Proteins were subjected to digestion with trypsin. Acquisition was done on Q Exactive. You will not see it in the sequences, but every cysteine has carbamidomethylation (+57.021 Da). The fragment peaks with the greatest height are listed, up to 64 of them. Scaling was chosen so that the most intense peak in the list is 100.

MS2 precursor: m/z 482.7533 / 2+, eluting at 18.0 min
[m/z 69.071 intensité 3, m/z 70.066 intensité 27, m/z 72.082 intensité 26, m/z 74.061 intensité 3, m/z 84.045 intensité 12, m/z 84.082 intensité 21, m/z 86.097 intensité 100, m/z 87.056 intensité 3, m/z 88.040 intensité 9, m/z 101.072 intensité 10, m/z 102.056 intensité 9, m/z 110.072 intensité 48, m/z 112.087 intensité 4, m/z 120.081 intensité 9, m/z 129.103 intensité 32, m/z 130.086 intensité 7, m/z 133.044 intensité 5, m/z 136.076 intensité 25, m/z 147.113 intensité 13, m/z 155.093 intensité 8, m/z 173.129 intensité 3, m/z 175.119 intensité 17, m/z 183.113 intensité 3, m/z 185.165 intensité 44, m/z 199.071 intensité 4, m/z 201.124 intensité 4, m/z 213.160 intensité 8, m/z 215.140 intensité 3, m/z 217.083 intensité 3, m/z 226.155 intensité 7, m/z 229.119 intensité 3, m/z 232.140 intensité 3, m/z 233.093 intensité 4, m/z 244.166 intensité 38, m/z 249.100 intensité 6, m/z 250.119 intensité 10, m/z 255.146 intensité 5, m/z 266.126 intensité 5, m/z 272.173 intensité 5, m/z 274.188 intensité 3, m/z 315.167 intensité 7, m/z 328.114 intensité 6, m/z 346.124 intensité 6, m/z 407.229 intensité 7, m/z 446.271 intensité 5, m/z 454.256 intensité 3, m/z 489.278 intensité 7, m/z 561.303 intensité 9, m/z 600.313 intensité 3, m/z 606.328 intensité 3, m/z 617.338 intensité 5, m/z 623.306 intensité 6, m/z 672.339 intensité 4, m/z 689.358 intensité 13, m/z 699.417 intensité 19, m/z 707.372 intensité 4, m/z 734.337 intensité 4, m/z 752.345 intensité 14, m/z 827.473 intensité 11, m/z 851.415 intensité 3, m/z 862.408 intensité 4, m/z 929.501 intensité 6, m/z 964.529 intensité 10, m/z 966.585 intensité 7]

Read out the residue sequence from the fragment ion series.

Converting the precursor at m/z 482.7533 (2+) to neutral mass gives 963.492 Da.

In the y series, reading runs from the C-terminus and begins at water plus a proton (19.018):
y1 147.113: +128.095 = K
y2 244.166: +97.053 = P
y3 407.229: +163.063 = Y
y5 623.306: +216.077 = maybe D + T, or E + S; order not shown
y6 752.345: +129.039 = E
y7 851.415: +99.070 = V
The whole peptide (MH+) lies 113.08 above the last y ion, matching L/I

So far the sequence reads LVE[216.077]YPK, with masses in place of the unread parts. L stands for leucine or isoleucine, which have the same mass.

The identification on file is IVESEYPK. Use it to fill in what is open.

SE weighs 216.075, for the gap of 216.077.
Whole peptide: calculated 963.491 Da, measured 963.492.

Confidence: near certain
Marked peaks:
147.11	y1
244.17	y2
407.23	y3
623.31	y5
752.35	y6
851.42	y7
213.16	b2
129.10	y1-H2O
130.09	y1-NH3
226.16	y2-H2O
734.34	y6-H2O
185.17	a2
199.07	int ES-H2O
201.12	int VE-CO
217.08	int ES
229.12	int VE
328.11	int ESE-H2O
346.12	int ESE
70.07	immonium P
72.08	immonium V
84.05	immonium E-H2O
84.08	immonium K-NH3
86.10	immonium L/I
102.06	immonium E
136.08	immonium Y